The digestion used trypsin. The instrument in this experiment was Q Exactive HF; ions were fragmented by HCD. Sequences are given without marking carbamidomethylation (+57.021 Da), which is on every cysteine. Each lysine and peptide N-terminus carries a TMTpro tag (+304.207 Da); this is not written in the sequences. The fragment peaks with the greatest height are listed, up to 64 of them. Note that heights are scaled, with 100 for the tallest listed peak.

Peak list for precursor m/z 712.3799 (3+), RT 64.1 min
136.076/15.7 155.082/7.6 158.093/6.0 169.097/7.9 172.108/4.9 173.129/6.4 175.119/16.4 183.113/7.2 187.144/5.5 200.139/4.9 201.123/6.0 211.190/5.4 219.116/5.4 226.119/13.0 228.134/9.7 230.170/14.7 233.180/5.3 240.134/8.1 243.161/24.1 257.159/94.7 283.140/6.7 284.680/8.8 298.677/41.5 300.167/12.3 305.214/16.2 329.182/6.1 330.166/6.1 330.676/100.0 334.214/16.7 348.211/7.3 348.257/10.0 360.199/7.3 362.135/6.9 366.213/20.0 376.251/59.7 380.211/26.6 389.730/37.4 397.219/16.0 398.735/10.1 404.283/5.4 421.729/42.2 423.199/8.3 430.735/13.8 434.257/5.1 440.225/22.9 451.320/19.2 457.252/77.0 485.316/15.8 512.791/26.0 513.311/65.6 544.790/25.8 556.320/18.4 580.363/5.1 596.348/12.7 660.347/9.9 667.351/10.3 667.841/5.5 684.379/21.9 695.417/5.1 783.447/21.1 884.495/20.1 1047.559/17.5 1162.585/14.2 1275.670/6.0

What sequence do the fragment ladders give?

The precursor appears at m/z 712.3799 with charge 3+; its neutral mass is 2134.118 Da.

y series read C-terminus first; origin at water plus a proton (19.018):
y1 175.119: +156.101 = R
y? 360.199: +185.080 = possibly A + N, or G + Q
y? 457.252: +97.053 = P
y? 556.320: +99.068 = V
y? 684.379: +128.059 = Q
y? 783.447: +99.068 = V
y? 884.495: +101.048 = T
y? 1047.559: +163.064 = Y
y? 1162.585: +115.026 = D
y? 1275.670: +113.085 = L/I
Difference between MH+ and the last y ion: 859.46 = a stretch of undetermined residues

The b series goes from the N-terminus, and its starting value is a proton (1.007):
b1 376.251: +375.244 = A with the terminal +304.21
b2 513.311: +137.060 = H
b3 660.347: +147.036 = M(+15.99)

b 660.347 plus y 1275.670 differs from the neutral mass plus two protons by 200.12 = possibly L/I + S, or T + V

Result: AHM(+15.99)<200.12>LDYTVQVP<185.080>R, incomplete where a mass is shown. Each L may be isoleucine.

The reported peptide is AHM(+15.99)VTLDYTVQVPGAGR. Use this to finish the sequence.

200.12 Da is VT, whose residues add up to 200.116.
185.080 Da is GAG, whose residues add up to 185.080.
The peptide's calculated mass is 2134.117 Da.

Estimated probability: 0.99
Annotated peaks: [(136.076, "Y immonium"), (155.082, "int(PG)"), (158.093, "y1-NH3"), (173.129, "int(VT-CO)"), (175.119, "y1"), (183.113, "int(VT-H2O)"), (200.139, "int(VQ-CO)"), (201.123, "int(VT)"), (226.119, "int(PGA)"), (228.134, "int(VQ)"), (257.159, "b2++"), (283.140, "int(PGAG)"), (305.214, "tag ion"), (329.182, "int(TVQ)"), (330.166, "int(TLD)"), (330.676, "b3++"), (348.257, "a1"), (360.199, "y4"), (376.251, "b1"), (380.211, "b4++"), (421.729, "b5-H2O++"), (430.735, "b5++"), (440.225, "y5-NH3"), (457.252, "y5"), (485.316, "a2"), (513.311, "b2"), (544.790, "b7++"), (556.320, "y6"), (596.348, "b3-CH4SO"), (660.347, "b3"), (667.351, "y7-NH3"), (667.841, "b9-H2O++"), (684.379, "y7"), (695.417, "b4-CH4SO"), (783.447, "y8"), (884.495, "y9"), (1047.559, "y10"), (1162.585, "y11"), (1275.670, "y12")]